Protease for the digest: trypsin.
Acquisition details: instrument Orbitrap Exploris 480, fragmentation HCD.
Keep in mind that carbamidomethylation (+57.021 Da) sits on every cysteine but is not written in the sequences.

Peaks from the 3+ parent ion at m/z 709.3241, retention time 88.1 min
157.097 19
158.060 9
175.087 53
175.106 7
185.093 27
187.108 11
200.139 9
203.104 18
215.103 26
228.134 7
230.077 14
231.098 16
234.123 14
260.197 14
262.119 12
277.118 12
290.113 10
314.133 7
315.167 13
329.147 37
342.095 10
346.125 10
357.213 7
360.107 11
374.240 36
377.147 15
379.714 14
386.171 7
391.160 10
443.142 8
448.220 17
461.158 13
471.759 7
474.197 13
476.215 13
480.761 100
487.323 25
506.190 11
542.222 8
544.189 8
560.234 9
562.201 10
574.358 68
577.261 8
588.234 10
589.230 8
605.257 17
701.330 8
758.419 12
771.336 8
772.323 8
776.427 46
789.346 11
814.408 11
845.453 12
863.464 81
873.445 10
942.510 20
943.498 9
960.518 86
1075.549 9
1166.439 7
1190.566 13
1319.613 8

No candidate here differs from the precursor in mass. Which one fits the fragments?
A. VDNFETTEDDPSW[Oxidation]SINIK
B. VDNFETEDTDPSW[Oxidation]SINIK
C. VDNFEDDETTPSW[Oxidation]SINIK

The answer is A. Counting the matched b and y ions gives 16 for A, 14 for B and 13 for C.

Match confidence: probable, 90%
Fragment annotation: y8++ = 480.761; y8+ = 960.518; y7+ = 863.464; y5+ = 574.358; y6+ = 776.427; b3+ = 329.147; y3+ = 374.240; internal PS = 185.093; b2+ = 215.103; y4+ = 487.323; y8-H2O+ = 942.510; internal PS-CO = 157.097; internal TT = 203.104; b5+ = 605.257; a4+ = 448.220; internal ET = 231.098; internal DNF = 377.147; y2+ = 260.197; internal NF-CO = 234.123; internal DN = 230.077; y6-H2O++ = 379.714; y10+ = 1190.566; internal SIN = 315.167; internal PSW[Oxidation]S = 474.197; b4+ = 476.215; internal FE = 277.118; y6-H2O+ = 758.419; y7-H2O+ = 845.453; internal NF = 262.119; internal DNFE = 506.190; a2+ = 187.108; b7-H2O+ = 789.346; internal NFE = 391.160; b5-NH3+ = 588.234; internal TED = 346.125; internal SW[Oxidation] = 290.113; internal IN-CO = 200.139; y8-NH3+ = 943.498; y9+ = 1075.549; internal PSW[Oxidation]SIN = 701.330; a5+ = 577.261; y11+ = 1319.613; b10+ = 1166.439; y3-NH3+ = 357.213; y8-H2O++ = 471.759; internal TT-CO = 175.106; internal IN = 228.134